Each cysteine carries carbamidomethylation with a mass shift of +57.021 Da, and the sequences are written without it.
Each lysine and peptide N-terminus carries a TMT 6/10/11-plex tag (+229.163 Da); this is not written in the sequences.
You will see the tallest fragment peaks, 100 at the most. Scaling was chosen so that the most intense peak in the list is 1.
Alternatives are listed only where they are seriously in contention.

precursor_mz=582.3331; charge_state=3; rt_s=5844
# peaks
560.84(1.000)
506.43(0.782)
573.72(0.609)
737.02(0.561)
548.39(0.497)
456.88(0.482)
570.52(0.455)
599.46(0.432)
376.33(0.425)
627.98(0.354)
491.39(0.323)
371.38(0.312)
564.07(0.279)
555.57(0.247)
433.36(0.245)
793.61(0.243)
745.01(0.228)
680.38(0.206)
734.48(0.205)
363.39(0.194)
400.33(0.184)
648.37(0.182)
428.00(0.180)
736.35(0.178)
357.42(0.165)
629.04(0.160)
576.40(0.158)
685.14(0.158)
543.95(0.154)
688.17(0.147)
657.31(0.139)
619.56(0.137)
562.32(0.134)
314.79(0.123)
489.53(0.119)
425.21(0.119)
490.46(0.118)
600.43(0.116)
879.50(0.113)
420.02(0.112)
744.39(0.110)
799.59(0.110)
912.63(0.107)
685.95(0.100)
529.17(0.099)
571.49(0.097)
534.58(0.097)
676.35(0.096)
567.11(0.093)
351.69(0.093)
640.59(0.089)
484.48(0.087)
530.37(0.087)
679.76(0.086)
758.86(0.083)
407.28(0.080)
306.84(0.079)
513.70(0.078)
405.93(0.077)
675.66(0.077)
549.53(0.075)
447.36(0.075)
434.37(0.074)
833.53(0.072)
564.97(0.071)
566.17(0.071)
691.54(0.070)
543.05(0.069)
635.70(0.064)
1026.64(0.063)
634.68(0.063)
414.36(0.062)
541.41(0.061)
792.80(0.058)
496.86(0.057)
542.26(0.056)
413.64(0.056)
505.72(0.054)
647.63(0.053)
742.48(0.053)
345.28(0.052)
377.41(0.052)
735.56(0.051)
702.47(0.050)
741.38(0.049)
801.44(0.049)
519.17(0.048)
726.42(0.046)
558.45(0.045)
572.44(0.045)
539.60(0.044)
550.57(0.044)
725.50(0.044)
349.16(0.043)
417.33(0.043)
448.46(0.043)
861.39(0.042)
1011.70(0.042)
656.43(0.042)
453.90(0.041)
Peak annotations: 376.33 y1, 377.41 y1 M+1, 417.33 y6²⁺, 456.88 b6²⁺, 491.39 y2, 506.43 b7²⁺, 548.39 y3, 549.53 y3 M+1, 564.07 b8²⁺, 573.72 y9²⁺, 599.46 b9²⁺, 619.56 y4, 627.98 b10²⁺, 734.48 y5, 735.56 y5 M+1, 799.59 b5, 833.53 y6, 912.63 b6, 1011.70 b7
Call: EIQQALVDAGDK
Confidence in the match: confident, 99%
Other contenders: none
Mods: only the fixed ones
Chemical formula: C70[13C]8H131N17[15N]2O25
Mass error: +0.1 ppm
Matched intensity: 34%
Bond coverage: 8 of 11
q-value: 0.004
Stretches of unproven order: E1-Q3, Q4-A5

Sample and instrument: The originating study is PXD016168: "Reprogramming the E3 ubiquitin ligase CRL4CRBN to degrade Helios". Species sampled: Homo sapiens. Experimental condition: run type: fraction series; strain: Jurkat; material: cells; health: T-cell acute lymphoblastic leukemia cell line; time: 4 hours; tmt channels: vehicle (DMSO) x3, ALV1 1 µM, ALV2 1 µM; fraction: 17. Enzyme: trypsin. Acquired on Orbitrap Fusion Lumos with CID. Fragment tolerance: 0.5 m/z.